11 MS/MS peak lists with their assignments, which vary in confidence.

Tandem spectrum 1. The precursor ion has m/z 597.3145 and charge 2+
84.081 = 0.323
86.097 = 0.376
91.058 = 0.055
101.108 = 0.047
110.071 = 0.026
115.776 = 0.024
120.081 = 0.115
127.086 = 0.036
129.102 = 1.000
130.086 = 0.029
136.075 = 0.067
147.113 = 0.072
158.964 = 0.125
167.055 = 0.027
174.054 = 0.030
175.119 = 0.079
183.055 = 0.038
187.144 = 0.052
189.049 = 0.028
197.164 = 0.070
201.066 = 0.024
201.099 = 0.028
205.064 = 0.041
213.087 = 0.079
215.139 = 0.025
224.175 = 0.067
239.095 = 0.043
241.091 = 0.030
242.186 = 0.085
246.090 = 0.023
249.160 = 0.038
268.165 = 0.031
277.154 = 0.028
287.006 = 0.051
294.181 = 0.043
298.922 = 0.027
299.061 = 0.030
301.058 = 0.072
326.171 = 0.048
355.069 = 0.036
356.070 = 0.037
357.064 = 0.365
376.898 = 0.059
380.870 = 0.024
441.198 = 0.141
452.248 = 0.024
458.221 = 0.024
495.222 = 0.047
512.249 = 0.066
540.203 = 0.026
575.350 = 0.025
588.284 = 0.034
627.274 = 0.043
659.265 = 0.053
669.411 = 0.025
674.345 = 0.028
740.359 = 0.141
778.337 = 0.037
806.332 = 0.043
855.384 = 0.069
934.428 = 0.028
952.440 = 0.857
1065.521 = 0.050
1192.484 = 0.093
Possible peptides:
  KLPDLDW[Dioxidation]FK - strong, 90%
Mods: dioxidation on W7; Formula: C57H84N12O16; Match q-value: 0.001; Stretches of unproven order: none
What each peak is:
- 84.081: imm K-17
- 86.097: imm L/I
- 101.108: a1
- 120.081: imm F
- 129.102: y1-18
- 130.086: y1-17
- 147.113: y1
- 224.175: b2-18
- 242.186: b2
- 277.154: y2-17
- 294.181: y2
- 326.171: internal-LPD
- 441.198: internal-PDLD
- 495.222: y3-17
- 512.249: y3
- 627.274: y4
- 659.265: internal-PDLDW[Dioxidation]
- 740.359: y5
- 806.332: internal-PDLDW[Dioxidation]F
- 855.384: y6
- 934.428: y7-18
- 952.440: y7
- 1065.521: y8

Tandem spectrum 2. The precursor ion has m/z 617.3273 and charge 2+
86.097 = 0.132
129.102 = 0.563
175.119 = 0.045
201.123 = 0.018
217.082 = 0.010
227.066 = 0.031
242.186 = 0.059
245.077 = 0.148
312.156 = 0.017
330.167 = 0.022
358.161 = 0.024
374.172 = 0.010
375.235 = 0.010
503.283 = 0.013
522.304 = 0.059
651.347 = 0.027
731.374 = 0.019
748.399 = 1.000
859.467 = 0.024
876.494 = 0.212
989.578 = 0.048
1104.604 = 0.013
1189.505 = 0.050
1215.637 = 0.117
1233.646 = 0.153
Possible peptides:
  EDIKPEFSIR - very strong, 99%
Mods: none; Formula: C55H88N14O18; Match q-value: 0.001; Stretches of unproven order: S8-I9
What each peak is:
- 86.097: imm L/I
- 175.119: y1
- 201.123: internal-SI
- 217.082: a2
- 227.066: b2-18
- 242.186: internal-IK
- 245.077: b2
- 330.167: a3
- 358.161: b3
- 374.172: internal-PEF
- 375.235: y3
- 522.304: y4
- 651.347: y5
- 731.374: y6-17
- 748.399: y6
- 859.467: y7-17
- 876.494: y7
- 989.578: y8
- 1104.604: y9
- 1233.646: prec

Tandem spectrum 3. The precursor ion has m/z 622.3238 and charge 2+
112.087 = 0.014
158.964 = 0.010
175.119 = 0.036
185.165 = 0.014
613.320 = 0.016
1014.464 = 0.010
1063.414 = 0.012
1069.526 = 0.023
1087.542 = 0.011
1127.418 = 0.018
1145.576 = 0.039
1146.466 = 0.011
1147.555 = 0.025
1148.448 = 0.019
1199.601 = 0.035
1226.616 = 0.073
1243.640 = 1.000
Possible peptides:
  VITKQEYANR with a sodium ion in place of a proton (+21.982 Da); the site is not settled - weak, 40%
What each peak is:
- 112.087: imm R-17
- 175.119: y1
- 185.165: a2
- 613.320: prec-18^2
- 1014.464: y8-17
- 1069.526: b9
- 1243.640: prec

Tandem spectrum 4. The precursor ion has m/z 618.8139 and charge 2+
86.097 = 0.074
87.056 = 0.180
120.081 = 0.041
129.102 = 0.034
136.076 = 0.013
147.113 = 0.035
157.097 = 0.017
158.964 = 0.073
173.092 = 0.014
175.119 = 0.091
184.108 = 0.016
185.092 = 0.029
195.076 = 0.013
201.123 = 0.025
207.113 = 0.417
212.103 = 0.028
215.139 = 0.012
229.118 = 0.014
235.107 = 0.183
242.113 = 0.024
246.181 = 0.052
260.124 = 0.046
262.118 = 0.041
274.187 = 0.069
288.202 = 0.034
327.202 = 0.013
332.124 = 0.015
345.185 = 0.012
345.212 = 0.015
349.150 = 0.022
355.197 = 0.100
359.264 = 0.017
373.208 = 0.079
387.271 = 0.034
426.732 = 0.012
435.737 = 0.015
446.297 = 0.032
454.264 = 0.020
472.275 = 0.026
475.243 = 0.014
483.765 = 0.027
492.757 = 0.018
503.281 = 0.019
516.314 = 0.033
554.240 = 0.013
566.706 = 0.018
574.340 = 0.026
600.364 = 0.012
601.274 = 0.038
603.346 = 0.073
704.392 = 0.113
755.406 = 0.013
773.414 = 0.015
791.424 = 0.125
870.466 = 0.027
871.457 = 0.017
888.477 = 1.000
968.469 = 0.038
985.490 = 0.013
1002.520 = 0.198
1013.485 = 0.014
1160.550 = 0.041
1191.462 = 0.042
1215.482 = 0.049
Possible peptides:
  SFNPSTSEVIR - very strong, 99%
Mods: none; Formula: C53H85N15O19; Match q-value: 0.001; Stretches of unproven order: S1-F2
What each peak is:
- 86.097: imm L/I
- 87.056: imm N
- 120.081: imm F
- 157.097: internal-PS-28
- 175.119: y1
- 184.108: internal-NP-28
- 185.092: internal-PS
- 201.123: internal-EV-28
- 207.113: a2
- 212.103: internal-NP
- 229.118: internal-EV
- 235.107: b2
- 262.118: internal-FN
- 288.202: y2
- 332.124: b3-17
- 349.150: b3
- 387.271: y3
- 435.737: y8-18^2
- 492.757: y9-18^2
- 516.314: y4
- 601.274: internal-PSTSEV
- 603.346: y5
- 704.392: y6
- 773.414: y7-18
- 791.424: y7
- 870.466: y8-18
- 871.457: y8-17
- 888.477: y8
- 985.490: y9-17
- 1002.520: y9

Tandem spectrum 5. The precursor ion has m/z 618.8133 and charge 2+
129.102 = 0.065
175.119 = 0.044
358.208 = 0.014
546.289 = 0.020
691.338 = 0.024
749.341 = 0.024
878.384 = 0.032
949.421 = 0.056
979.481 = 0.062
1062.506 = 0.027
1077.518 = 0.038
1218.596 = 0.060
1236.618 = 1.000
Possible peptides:
  KEAPKDEIER + a sodium ion in place of a proton (+21.982 Da) (site open) - weak, 40%
What each peak is:
- 175.119: y1
- 546.289: y4
- 691.338: b6
- 1062.506: b9
- 1236.618: prec

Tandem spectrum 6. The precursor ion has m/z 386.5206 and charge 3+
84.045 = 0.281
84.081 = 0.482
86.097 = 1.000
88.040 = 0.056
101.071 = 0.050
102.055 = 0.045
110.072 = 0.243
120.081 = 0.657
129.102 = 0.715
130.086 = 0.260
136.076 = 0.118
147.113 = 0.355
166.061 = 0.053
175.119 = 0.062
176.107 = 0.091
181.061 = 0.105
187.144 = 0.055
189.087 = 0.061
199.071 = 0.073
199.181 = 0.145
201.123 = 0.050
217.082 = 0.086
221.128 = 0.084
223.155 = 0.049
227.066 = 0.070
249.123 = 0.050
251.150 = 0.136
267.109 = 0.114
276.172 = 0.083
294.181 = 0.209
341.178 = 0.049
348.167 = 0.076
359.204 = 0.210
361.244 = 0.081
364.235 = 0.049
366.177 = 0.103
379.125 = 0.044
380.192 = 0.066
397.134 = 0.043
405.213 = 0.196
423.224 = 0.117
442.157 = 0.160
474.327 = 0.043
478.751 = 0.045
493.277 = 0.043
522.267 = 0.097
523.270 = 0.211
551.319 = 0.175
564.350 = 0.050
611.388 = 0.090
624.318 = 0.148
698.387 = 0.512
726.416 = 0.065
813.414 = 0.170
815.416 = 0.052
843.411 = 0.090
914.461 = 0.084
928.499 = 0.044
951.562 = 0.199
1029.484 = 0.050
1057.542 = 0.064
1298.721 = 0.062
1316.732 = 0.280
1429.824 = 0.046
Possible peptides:
  QDTDFKEFK - very strong, 99%
Mods: none; Formula: C52H76N12O18; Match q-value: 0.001; Stretches of unproven order: none
What each peak is:
- 84.045: imm E-18
- 84.081: imm K-17
- 88.040: imm D
- 101.071: a1
- 102.055: imm E
- 120.081: imm F
- 129.102: y1-18
- 130.086: y1-17
- 147.113: y1
- 227.066: b2-17
- 276.172: y2-18
- 294.181: y2
- 405.213: y3-18
- 423.224: y3
- 442.157: b4-18
- 551.319: y4
- 698.387: y5
- 813.414: y6
- 914.461: y7
- 1029.484: y8

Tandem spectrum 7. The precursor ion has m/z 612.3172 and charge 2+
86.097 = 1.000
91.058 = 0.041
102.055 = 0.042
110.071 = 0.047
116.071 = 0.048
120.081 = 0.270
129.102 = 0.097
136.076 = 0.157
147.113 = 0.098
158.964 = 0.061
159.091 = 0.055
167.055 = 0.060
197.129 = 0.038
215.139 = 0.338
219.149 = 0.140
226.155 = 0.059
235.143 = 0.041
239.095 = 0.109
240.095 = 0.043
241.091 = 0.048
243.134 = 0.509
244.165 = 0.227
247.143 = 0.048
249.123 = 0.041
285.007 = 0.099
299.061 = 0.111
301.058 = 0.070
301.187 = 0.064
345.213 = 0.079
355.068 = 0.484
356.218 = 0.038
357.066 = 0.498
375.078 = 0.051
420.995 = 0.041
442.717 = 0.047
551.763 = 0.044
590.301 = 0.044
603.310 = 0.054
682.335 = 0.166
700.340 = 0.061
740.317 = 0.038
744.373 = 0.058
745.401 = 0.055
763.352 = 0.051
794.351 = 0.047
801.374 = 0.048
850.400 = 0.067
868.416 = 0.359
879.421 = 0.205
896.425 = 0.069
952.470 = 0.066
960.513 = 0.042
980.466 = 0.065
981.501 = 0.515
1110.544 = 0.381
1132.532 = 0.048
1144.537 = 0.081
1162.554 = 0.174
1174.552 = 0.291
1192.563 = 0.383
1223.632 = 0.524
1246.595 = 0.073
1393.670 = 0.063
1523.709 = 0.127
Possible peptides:
  IEIWSIDTPK plus a sodium ion in place of a proton (+21.982 Da), site not determined - strong, 90%
What each peak is:
- 86.097: imm L/I
- 102.055: imm E
- 129.102: y1-18
- 147.113: y1
- 159.091: imm W
- 215.139: a2
- 226.155: y2-18
- 243.134: b2
- 244.165: y2
- 345.213: y3
- 356.218: b3
- 603.310: prec-18^2
- 682.335: y6
- 850.400: y7-18
- 868.416: y7
- 879.421: b7
- 952.470: a8
- 980.466: b8
- 981.501: y8
- 1110.544: y9
- 1223.632: prec

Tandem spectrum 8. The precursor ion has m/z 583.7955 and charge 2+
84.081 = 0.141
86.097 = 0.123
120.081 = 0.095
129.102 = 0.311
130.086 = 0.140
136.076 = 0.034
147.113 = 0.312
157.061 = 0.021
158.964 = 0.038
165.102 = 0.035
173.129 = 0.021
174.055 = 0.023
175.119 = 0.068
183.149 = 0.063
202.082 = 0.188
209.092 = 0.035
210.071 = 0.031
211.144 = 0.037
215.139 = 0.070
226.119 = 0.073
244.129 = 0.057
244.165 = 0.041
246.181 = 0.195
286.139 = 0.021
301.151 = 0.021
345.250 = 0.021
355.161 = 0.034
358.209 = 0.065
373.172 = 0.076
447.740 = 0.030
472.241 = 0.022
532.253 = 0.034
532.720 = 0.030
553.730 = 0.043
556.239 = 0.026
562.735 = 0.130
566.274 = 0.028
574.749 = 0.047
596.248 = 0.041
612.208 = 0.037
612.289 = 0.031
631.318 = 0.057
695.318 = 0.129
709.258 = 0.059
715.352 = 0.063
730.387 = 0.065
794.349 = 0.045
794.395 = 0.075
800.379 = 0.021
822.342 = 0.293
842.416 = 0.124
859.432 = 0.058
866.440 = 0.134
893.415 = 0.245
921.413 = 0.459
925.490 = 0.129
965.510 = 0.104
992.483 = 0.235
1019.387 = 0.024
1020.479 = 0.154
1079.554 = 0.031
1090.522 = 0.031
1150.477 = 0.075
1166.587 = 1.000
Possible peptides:
  SNVC[Carbamidomethyl]EPLVVK plus a sodium ion in place of a proton (+21.982 Da), site not determined - strong, 90%
What each peak is:
- 84.081: imm K-17
- 86.097: imm L/I
- 129.102: y1-18
- 130.086: y1-17
- 147.113: y1
- 202.082: b2
- 246.181: y2
- 301.151: b3
- 345.250: y3
- 612.208: b5
- 709.258: b6
- 794.349: a7
- 822.342: b7
- 866.440: y7
- 893.415: a8
- 921.413: b8
- 965.510: y8
- 992.483: a9
- 1020.479: b9
- 1079.554: y9
- 1166.587: prec

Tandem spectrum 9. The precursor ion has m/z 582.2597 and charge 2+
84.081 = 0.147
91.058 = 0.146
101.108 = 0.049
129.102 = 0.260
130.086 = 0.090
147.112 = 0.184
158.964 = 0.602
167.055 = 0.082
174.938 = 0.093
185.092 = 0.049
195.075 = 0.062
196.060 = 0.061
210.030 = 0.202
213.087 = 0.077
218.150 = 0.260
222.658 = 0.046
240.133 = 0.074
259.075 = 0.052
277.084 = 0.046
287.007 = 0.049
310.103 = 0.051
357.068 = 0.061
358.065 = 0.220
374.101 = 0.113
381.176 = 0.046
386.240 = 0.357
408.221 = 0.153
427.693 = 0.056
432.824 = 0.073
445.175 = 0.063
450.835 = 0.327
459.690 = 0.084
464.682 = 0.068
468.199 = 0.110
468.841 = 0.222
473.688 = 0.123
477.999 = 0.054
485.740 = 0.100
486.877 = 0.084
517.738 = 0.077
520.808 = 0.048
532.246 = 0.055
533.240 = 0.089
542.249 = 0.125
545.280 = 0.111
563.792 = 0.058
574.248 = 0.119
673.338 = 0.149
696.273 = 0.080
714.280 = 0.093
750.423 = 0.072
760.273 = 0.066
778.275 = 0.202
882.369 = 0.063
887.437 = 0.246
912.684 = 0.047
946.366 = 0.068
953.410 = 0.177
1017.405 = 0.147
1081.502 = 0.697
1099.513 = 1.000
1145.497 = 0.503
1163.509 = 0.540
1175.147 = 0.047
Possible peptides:
  EM[Oxidation]DVQHPAAK with a sodium ion in place of a proton (+21.982 Da) (unlocalised) - strong, 90%
What each peak is:
- 84.081: imm K-17
- 101.108: imm K
- 129.102: y1-18
- 130.086: y1-17
- 147.112: y1
- 213.087: b2-64
- 218.150: y2
- 240.133: internal-PAA
- 259.075: b2-18
- 277.084: b2
- 386.240: y4
- 464.682: b8-18^2
- 473.688: b8^2
- 485.740: y9-64^2
- 517.738: y9^2
- 714.280: b6-64
- 750.423: y7
- 760.273: b6-18
- 778.275: b6
- 882.369: b8-64
- 887.437: y8
- 946.366: b8
- 953.410: b9-64
- 1017.405: b9
- 1163.509: prec

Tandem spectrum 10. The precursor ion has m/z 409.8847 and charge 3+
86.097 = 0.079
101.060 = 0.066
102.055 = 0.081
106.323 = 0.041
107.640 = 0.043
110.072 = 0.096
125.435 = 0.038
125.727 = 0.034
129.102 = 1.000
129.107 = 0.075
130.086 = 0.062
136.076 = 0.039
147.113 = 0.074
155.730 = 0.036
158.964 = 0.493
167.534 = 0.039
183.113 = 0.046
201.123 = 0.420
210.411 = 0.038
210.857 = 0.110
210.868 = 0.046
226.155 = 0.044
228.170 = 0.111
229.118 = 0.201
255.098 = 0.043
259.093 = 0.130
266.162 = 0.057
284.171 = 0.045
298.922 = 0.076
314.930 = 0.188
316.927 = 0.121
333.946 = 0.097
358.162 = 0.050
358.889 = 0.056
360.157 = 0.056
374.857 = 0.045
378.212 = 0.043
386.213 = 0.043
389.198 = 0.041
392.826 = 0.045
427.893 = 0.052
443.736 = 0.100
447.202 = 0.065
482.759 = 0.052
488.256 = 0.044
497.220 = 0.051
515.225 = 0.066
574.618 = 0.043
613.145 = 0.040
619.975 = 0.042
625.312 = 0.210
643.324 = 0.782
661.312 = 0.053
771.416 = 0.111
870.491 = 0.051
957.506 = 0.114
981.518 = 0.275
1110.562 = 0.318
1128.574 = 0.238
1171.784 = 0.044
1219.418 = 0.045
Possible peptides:
  VEEVKPVM[Dioxidation]HK - strong, 90%
Mods: dioxidation on M8; Formula: C53H90N14O17S; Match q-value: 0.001; Stretches of unproven order: P6-V7
What each peak is:
- 102.055: imm E
- 110.072: imm H
- 129.102: y1-18
- 130.086: y1-17
- 147.113: y1
- 201.123: a2
- 229.118: b2
- 266.162: y2-18
- 284.171: y2
- 358.162: b3
- 360.157: internal-PVM[Dioxidation]
- 386.213: y6^2
- 447.202: y3
- 488.256: internal-KPVM[Dioxidation]
- 497.220: internal-PVM[Dioxidation]H
- 643.324: y5
- 771.416: y6
- 870.491: y7
- 981.518: y8-18
- 1110.562: y9-18
- 1128.574: y9

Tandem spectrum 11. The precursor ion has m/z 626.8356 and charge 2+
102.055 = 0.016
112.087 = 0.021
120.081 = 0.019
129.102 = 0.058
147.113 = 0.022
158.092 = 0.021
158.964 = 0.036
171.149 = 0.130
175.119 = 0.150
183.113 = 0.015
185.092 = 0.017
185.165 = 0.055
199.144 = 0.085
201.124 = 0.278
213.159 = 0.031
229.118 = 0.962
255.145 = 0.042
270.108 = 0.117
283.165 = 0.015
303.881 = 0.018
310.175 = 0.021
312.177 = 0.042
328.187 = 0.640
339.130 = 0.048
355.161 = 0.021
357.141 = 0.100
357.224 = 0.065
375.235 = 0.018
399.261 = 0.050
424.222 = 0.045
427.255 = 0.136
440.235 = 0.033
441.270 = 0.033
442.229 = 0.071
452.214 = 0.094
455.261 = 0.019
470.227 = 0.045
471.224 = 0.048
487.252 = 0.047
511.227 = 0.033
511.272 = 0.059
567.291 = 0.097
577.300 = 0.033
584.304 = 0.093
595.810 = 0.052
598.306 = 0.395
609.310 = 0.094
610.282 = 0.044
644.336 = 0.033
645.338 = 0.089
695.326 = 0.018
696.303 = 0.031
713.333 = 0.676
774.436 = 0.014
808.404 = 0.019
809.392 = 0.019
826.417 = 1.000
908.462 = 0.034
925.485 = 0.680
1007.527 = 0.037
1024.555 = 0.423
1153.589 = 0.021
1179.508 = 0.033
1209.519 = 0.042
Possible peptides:
  VEVVIDSAQHR - very strong, 99%
Mods: none; Formula: C53H89N17O18; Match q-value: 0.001; Stretches of unproven order: none
What each peak is:
- 102.055: imm E
- 112.087: imm R-17
- 158.092: y1-17
- 171.149: internal-VV-28
- 175.119: y1
- 185.165: internal-VI-28
- 199.144: internal-VV
- 201.124: a2
- 213.159: internal-VI
- 229.118: b2
- 310.175: b3-18
- 312.177: y2
- 328.187: b3
- 399.261: a4
- 427.255: b4
- 440.235: y3
- 441.270: internal-EVVI
- 511.272: y4
- 577.300: y10^2
- 598.306: y5
- 695.326: y6-18
- 696.303: y6-17
- 713.333: y6
- 808.404: y7-18
- 809.392: y7-17
- 826.417: y7
- 908.462: y8-17
- 925.485: y8
- 1007.527: y9-17
- 1024.555: y9
- 1153.589: y10

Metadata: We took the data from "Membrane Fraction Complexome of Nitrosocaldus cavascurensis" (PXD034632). The sample material stems from Candidatus Nitrosocaldus cavascurensis. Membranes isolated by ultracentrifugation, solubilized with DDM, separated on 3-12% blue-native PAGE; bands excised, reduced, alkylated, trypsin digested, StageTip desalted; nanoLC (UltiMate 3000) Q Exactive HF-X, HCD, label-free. The protein sample was treated with trypsin for digestion. Processing: isotope clusters collapsed and converted to charge 1; other peaks left as measured.